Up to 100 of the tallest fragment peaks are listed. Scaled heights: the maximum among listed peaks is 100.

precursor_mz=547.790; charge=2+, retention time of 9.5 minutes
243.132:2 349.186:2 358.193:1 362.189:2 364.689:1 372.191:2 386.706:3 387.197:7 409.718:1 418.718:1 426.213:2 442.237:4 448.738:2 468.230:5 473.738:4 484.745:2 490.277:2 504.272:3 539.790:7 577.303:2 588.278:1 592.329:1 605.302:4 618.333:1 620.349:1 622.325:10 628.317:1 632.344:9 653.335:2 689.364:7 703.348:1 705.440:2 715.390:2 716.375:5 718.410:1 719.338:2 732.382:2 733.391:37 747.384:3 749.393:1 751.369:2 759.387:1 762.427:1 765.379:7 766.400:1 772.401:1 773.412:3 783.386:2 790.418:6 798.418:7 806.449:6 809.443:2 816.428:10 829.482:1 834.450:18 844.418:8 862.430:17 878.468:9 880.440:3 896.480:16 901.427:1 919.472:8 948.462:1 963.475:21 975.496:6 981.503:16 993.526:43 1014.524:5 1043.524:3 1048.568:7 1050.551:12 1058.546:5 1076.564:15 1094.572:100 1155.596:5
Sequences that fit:
* TPSRYKTEL, near certain, 99%
Calculated mass: 1093.5768 Da | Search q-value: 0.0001 | Protein match: mRNA decay activator protein ZFP36 (ZFP36, P26651) | Position in protein: 100-108 | Organism: Homo sapiens | Order taken from the database: none
Ions assigned:
* 362.189 = y3
* 490.277 = y4
* 653.335 = y5
* 809.443 = y6
* 896.480 = y7
* 448.738 = y7²⁺
* 993.526 = y8
* 442.237 = b4
* 605.302 = b5
* 733.391 = b6
* 834.450 = b7
* 963.475 = b8
* 243.132 = y2-H2O
* 878.468 = y7-H2O
* 975.496 = y8-H2O
* 588.278 = b5-NH3
* 715.390 = b6-H2O
* 716.375 = b6-NH3
* 358.193 = b6-H2O²⁺
* 816.428 = b7-H2O
* 473.738 = b8-NH3²⁺
* 577.303 = a5
* 806.449 = a7
* 1094.572 = parent
* 632.344 = PSRYK internal

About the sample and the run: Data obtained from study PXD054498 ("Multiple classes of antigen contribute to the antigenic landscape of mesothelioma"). Sample species: Homo sapiens. Conditions of this sample: material: pleural effusion cells; clinical group: epithelioid malignant pleural mesothelioma; extract: HLA class I peptides (W6/32 immunoprecipitation). No protease step here; the peptides were measured undigested. Tandem mass spectra were obtained on Bruker Daltonics timsTOF series.